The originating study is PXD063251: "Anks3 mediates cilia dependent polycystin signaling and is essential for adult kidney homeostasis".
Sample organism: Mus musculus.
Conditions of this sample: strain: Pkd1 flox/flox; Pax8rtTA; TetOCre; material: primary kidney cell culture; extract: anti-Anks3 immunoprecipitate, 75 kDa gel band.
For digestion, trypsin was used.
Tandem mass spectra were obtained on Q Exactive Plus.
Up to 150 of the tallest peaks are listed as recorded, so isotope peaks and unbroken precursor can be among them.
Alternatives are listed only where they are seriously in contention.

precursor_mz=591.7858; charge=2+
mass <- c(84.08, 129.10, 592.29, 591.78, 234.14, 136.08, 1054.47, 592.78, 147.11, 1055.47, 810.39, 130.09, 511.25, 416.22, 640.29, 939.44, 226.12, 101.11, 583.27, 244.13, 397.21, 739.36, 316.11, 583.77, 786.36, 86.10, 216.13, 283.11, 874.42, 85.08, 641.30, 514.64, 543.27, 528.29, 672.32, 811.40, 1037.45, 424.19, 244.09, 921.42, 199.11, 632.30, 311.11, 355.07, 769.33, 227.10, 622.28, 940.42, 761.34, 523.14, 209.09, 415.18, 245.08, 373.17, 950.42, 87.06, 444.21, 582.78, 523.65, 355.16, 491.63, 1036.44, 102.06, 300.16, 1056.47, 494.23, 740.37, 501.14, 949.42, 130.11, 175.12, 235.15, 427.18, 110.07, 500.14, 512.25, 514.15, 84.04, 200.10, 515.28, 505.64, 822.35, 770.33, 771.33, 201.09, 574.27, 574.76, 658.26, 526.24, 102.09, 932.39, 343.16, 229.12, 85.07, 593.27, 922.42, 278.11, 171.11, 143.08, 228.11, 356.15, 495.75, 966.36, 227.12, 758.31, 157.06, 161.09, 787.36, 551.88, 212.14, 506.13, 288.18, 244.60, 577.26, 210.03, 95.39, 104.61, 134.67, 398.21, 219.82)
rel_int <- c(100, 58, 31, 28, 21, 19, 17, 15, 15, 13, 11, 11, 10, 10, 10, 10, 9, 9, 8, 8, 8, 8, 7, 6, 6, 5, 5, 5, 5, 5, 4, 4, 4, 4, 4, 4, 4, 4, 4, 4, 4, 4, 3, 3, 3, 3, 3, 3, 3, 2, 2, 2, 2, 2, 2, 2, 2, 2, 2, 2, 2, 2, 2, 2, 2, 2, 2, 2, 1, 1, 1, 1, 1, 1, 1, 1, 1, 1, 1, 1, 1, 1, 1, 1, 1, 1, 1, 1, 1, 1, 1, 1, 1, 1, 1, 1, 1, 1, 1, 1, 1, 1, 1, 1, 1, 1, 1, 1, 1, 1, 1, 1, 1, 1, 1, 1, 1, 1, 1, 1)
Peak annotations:
84.08 → imm K-NH3
129.10 → y1-H2O
592.29 → precursor^2+ 13C
591.78 → precursor^2+
234.14 → y2
136.08 → imm Y
1054.47 → y9
147.11 → y1
1055.47 → y9 13C
810.39 → y7
130.09 → y1-NH3
511.25 → y4
640.29 → y5
939.44 → y8
226.12 → b2-H2O
101.11 → a1
583.27 → precursor-NH3^2+
244.13 → b2
397.21 → y3
739.36 → y6
316.11 → internal-DEA
583.77 → precursor-NH3^2+ 13C
786.36 → b7
216.13 → a2
85.08 → imm K-NH3 13C
641.30 → y5 13C
543.27 → b5
672.32 → b6
811.40 → y7 13C
1037.45 → y9-NH3
244.09 → internal-EN
921.42 → y8-H2O
769.33 → b7-NH3
227.10 → b2-NH3
622.28 → y5-H2O
415.18 → internal-DEAV
245.08 → internal-DE
373.17 → b3
87.06 → imm N
444.21 → b4
582.78 → precursor-H2O^2+
355.16 → b3-H2O
1036.44 → b9
102.06 → imm E
300.16 → internal-EAV
1056.47 → y9 13C2
494.23 → y4-NH3
740.37 → y6 13C
949.42 → b8
130.11 → y1-H2O 13C
235.15 → y2 13C
427.18 → b4-NH3
512.25 → y4 13C
84.04 → imm E-H2O
515.28 → a5
770.33 → b7-NH3 13C
771.33 → b7-NH3 13C2
201.09 → internal-EA
526.24 → b5-NH3
932.39 → b8-NH3
343.16 → internal-VEN
229.12 → internal-VE
922.42 → y8-H2O 13C
278.11 → internal-NY
171.11 → internal-AV
228.11 → b2-NH3 13C
356.15 → b3-NH3
227.12 → b2-H2O 13C
787.36 → b7 13C
Interpretation: KDEAVENYSK
Confidence: very high, 99%
Calculated mass: 1181.5564 Da; Error: +0.5 ppm; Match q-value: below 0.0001; Precursor neutral mass: 1181.557 Da
Apparently also in the isolation window: M[+15.9949]YLETDPSGR, charge 2, m/z 592.77; its peaks: y1 175.12, b2 311.11, y4 416.22, b3 424.19, y6 632.30, y7 761.34